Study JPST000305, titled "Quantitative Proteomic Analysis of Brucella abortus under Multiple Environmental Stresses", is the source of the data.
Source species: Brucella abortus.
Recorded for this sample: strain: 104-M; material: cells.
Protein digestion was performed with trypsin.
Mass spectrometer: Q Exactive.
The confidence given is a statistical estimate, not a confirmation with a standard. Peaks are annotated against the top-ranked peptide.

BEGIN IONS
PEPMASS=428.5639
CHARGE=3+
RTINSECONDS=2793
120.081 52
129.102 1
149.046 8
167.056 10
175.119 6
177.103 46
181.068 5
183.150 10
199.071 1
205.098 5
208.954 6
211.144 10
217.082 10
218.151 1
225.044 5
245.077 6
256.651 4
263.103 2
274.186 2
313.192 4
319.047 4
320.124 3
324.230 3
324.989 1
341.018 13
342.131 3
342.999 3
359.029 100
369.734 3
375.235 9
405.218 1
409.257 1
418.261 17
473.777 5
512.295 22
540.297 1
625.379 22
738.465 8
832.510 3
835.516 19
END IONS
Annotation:
175.12 → y1 +R
274.19 → y2 +V
375.24 → y3 +T
512.30 → y4 +H
256.65 → y4 2+
625.38 → y5 +L
313.19 → y5 2+
738.47 → y6 +L
369.73 → y6 2+
835.52 → y7 +P
418.26 → y7 2+
540.30 → y9 2+ +DE
205.10 → b2 +GF
320.12 → b3 +D
409.26 → y7-H2O 2+
473.78 → y8-H2O 2+
177.10 → a2
183.15 → internal PL-CO
211.14 → internal PL
217.08 → internal DE-CO
245.08 → internal DE
263.10 → internal FD
324.23 → internal PLL
342.13 → internal DEP
120.08 → imm. F
What it could be:
#1 GFDEPLLHTVR 99%
Modified residues: none
Mass error: +2.2 ppm
Explained intensity: 63%
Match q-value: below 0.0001
Source protein: DNA-binding response regulator (BruAb1_0631, Q57EC8)
Organism: Brucella abortus
Observed mass: 1282.670 Da